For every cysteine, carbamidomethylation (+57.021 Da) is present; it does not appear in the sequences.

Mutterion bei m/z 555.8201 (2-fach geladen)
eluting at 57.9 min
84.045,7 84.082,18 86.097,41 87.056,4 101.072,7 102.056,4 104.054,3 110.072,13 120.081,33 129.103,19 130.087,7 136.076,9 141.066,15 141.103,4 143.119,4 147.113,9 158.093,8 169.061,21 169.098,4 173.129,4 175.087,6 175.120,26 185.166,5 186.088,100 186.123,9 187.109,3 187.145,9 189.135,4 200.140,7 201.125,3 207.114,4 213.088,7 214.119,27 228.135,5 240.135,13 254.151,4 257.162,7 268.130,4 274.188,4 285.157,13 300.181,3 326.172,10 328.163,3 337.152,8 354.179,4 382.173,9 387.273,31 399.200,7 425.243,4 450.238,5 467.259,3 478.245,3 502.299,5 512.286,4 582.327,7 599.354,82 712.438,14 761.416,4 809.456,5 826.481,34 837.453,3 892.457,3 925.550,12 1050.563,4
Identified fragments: [(175.120, "y1 +R"), (274.188, "y2 +V"), (387.273, "y3 +I"), (502.299, "y4 +D"), (599.354, "y5 +P"), (300.181, "y5^2"), (712.438, "y6 +I"), (826.481, "y7 +N"), (925.550, "y8 +V"), (186.088, "b2 +AN"), (285.157, "b3 +V"), (399.200, "b4 +N"), (512.286, "b5 +I"), (837.453, "b8 +PDI"), (582.327, "y5-17"), (809.456, "y7-17"), (169.061, "b2-17"), (268.130, "b3-17"), (382.173, "b4-17"), (158.093, "a2"), (257.162, "a3"), (186.123, "internal NV-28"), (200.140, "internal NI-28"), (213.088, "internal PD"), (214.119, "internal NV"), (228.135, "internal NI"), (326.172, "internal IPD"), (328.163, "internal NVN"), (425.243, "internal PDIV"), (86.097, "L/I immonium"), (87.056, "N immonium")]
Hits:
#1 ANVNIPDIVR - 0.99
Modified residues: none | Monoisotopic mass: 1109.6193 Da | Intensity explained: 68%

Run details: The study's record names Candidatus Kuenenia stuttgartensis and Candidatus Brocadia sapporoensis. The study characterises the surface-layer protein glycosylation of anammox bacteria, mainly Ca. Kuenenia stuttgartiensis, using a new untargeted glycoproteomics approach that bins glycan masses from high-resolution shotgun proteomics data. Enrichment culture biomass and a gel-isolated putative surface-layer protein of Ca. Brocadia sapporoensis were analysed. Experimental condition: material: enrichment culture biomass. Enzymatic digestion was performed using trypsin. Run on Q Exactive, fragmented with HCD.